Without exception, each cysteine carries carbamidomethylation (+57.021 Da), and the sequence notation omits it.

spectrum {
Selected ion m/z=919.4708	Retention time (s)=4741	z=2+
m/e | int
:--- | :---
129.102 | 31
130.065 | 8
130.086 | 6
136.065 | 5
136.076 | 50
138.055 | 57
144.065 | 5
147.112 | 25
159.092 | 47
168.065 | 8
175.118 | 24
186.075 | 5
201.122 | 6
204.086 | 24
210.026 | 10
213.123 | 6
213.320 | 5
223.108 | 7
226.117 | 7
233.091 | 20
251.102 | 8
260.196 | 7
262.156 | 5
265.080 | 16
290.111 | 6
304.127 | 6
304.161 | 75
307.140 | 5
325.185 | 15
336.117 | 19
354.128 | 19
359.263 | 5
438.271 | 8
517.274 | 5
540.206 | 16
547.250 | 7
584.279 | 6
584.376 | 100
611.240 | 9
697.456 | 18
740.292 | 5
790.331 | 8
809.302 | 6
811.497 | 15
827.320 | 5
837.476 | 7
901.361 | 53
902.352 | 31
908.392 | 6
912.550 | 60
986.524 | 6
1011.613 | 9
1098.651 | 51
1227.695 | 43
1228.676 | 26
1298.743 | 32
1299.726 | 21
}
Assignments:
- y1 +K, 147.112
- y2 +I, 260.196
- y3 +V, 359.263
- y5 +PQ, 584.376
- y6 +L, 697.456
- y7 +N, 811.497
- y8 +T, 912.550
- y9 +V, 1011.613
- y10 +S, 1098.651
- y11 +E, 1227.695
- y12 +A, 1298.743
- b2 +YS, 251.102
- b4 +AW[+31.9898], 540.206
- b5 +A, 611.240
- b6 +E, 740.292
- b7 +S, 827.320
- y1-H2O, 129.102
- y1-NH3, 130.086
- b2-H2O, 233.091
- b3-H2O, 304.127
- b7-H2O, 809.302
- b8-H2O, 908.392
- a2, 223.108
- int VT, 201.122
- int PQ, 226.117
- int AW[+31.9898], 290.111
- int NLP, 325.185
- int LPQV, 438.271
- Imm-Y, 136.076
- Imm-W, 159.092
Candidate peptides: {"YSAW[+31.9898]AESVTNLPQVIK": "outside chance"}
Precursor neutral mass: 1836.927 Da

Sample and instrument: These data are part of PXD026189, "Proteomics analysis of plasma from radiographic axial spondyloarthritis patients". The origin of the sample is Homo sapiens. Sample conditions: material: depleted plasma; treatment: adalimumab; clinical group: axial spondyloarthritis, responder. Proteins were proteolysed with trypsin. Measurements were performed with Q Exactive HF as the instrument.